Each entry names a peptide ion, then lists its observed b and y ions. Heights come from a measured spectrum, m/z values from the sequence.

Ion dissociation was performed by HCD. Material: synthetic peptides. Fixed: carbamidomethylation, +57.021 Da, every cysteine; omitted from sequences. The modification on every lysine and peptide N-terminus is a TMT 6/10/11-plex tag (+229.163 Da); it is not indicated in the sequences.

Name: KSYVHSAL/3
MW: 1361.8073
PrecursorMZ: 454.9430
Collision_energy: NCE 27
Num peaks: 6
132.10 173 y1
203.14 173 y2
468.80 876 b4²⁺
537.33 999 b5²⁺
580.85 222 b6²⁺
616.36 160 b7²⁺

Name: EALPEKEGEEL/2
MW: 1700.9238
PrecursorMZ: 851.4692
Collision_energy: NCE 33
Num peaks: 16
359.21 500 b1
430.25 709 b2
543.33 999 b3
563.85 150 b6²⁺
580.31 50 y8²⁺
628.37 360 b7²⁺
640.39 30 b4
656.88 120 b8²⁺
721.40 420 b9²⁺
769.43 120 b5
785.92 569 b10²⁺
933.51 120 y6
1062.55 40 y7
1159.60 729 y8
1272.69 110 y9
1343.73 120 y10

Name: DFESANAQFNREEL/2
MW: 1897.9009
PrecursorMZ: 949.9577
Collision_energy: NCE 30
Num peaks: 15
345.20 666 b1
492.27 133 b2
621.31 333 b3
708.34 133 b4
755.37 200 b11²⁺
779.38 133 b5
819.89 133 b12²⁺
884.41 333 b13²⁺
893.42 999 b6
935.46 67 y7
964.46 133 b7
1092.52 133 b8
1120.54 67 y9
1278.61 133 y11
1554.72 133 y13

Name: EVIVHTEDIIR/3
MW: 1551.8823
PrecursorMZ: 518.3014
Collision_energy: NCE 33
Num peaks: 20
175.12 240 y1
288.20 20 y2
359.21 100 b1
401.29 190 y3
404.25 240 b5²⁺
442.24 390 y7²⁺
454.77 130 b6²⁺
458.28 430 b2
491.77 30 y8²⁺
516.31 170 y4
519.30 30 b7²⁺
571.37 869 b3
576.81 290 b8²⁺
633.35 70 b9²⁺
645.36 360 y5
670.43 999 b4
689.89 20 b10²⁺
746.40 929 y6
883.46 270 y7
982.53 50 y8

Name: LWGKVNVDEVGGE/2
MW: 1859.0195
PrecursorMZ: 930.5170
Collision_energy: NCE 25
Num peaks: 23
262.10 10 y3
343.25 140 b1
361.17 30 y4
490.21 20 y5
529.33 60 b2
578.87 60 b6²⁺
586.36 10 b3
605.24 20 y6
628.40 170 b7²⁺
685.91 749 b8²⁺
704.31 10 y7
750.43 480 b9²⁺
759.39 10 y12²⁺
799.97 999 b10²⁺
818.35 20 y8
828.48 310 b11²⁺
856.99 250 b12²⁺
943.61 30 b4
1042.68 40 b5
1255.79 20 b7
1331.70 20 y11
1499.86 10 b9
1517.78 30 y12

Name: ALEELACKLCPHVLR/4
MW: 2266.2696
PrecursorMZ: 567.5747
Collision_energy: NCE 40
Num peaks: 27
175.12 250 y1
262.67 90 y4²⁺
288.20 90 y2
301.21 160 b1
311.20 50 y5²⁺
387.27 160 y3
414.29 280 b2
471.27 10 y9³⁺
524.33 150 y4
543.33 519 b3
621.38 579 y5
626.38 90 y8²⁺
672.38 999 b4
687.40 240 b8²⁺
698.39 20 b14³⁺
706.40 160 y9²⁺
741.92 190 y10²⁺
743.94 70 b9²⁺
781.41 150 y6
785.46 220 b5
798.46 50 y11²⁺
823.95 40 b10²⁺
856.50 90 b6
862.98 30 y12²⁺
894.50 80 y7
927.50 10 y13²⁺
1016.53 20 b7

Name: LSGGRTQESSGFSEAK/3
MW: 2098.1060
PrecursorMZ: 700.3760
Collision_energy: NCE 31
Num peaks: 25
343.25 370 b1
350.72 185 b5²⁺
376.28 481 y1
401.24 111 b6²⁺
430.29 111 b2
447.31 814 y2
465.27 74 b7²⁺
529.79 555 b8²⁺
544.33 74 b4
573.31 185 b9²⁺
576.36 296 y3
616.83 148 b10²⁺
645.34 185 b11²⁺
663.39 777 y4
718.87 370 b12²⁺
762.39 259 b13²⁺
826.91 888 b14²⁺
835.42 296 y14²⁺
862.43 185 b15²⁺
867.48 296 y6
878.94 999 y15²⁺
954.51 333 y7
1041.54 629 y8
1170.58 111 y9
1298.64 74 y10